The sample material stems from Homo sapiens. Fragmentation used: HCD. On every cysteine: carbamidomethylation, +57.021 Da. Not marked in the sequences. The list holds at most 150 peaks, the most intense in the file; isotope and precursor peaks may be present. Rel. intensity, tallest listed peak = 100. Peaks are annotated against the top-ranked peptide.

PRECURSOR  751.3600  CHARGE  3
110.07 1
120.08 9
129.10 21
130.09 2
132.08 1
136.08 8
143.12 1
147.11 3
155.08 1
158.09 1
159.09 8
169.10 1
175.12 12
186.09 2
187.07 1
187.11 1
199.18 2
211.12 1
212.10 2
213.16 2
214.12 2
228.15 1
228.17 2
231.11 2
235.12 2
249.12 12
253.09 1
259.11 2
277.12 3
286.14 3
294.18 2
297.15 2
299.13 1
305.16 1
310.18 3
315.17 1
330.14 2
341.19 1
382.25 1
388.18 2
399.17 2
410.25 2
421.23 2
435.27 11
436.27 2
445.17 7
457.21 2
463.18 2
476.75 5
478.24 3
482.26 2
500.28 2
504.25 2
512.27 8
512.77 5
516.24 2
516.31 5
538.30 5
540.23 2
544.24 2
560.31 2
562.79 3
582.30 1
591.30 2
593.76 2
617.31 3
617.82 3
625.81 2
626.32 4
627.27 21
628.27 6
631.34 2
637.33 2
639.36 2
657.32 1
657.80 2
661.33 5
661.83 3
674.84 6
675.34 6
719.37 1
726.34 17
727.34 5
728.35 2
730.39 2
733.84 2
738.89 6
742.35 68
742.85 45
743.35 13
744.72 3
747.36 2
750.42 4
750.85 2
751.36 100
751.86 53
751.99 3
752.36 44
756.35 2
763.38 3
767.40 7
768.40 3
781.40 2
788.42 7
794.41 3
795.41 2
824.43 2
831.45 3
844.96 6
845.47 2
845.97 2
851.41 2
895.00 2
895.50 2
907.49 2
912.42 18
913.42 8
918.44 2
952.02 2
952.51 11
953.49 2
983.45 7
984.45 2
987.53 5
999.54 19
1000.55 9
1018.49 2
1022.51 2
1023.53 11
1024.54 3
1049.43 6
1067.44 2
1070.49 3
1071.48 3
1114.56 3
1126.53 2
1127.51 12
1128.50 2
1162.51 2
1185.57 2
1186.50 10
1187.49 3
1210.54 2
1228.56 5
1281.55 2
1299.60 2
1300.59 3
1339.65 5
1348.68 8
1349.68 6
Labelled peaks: 175.12 is y1+ +R, 540.23 is y4+ +SYD, 627.27 is y5+ +S, 726.34 is y6+ +V, 912.42 is y7+ +W, 983.45 is y8+ +A, 1070.49 is y9+ +S, 1127.51 is y10+ +G, 1228.56 is y11+ +T, 1299.60 is y12+ +A, 410.25 is b4+, 538.30 is b5+ +Q, 639.36 is b6+ +T, 767.40 is b7+ +Q, 824.43 is b8+ +G, 476.75 is b9++ +Q, 1023.53 is b10+ +A, 512.27 is b10++, 562.79 is b11++ +T, 591.30 is b12++ +G, 1339.65 is b14+ +SA, 763.38 is b15++ +W, 158.09 is y1-NH3+, 1210.54 is y11-H2O+, 733.84 is y14-H2O++, 582.30 is b12-H2O++, 625.81 is b13-H2O++, 661.33 is b14-H2O++, 136.08 is immonium Y, 159.09 is immonium W, 512.77 is b10++ iso1, 628.27 is y5+ iso1, 661.83 is b14-H2O++ iso1, 768.40 is b7+ iso1, 913.42 is y7+ iso1, 984.45 is y8+ iso1, 1024.54 is b10+ iso1, 1071.48 is y9+ iso1
Putative peptide: RPGVQTQGQATGSAWVSSYDR at M+1
Confidence: 90%
Matched intensity: 24%
Bonds covered: 15 of 20
From protein: Cornulin (CRNN, Q9UBG3)
Location: 149-169
Measured neutral mass: 2251.058 Da (M+1 peak)
Stretches of unproven order: R1-V4, S18-D20
Likely interfering peptide: EFADVIVKPHDPATVDEVLR/3 at m/z 750.73, with 277.12 is b2+, 463.18 is b4+, 516.31 is y4+, 631.34 is y5+, 831.45 is y7+, 999.54 is b9+, 1114.56 is y10+, 1348.68 is b12+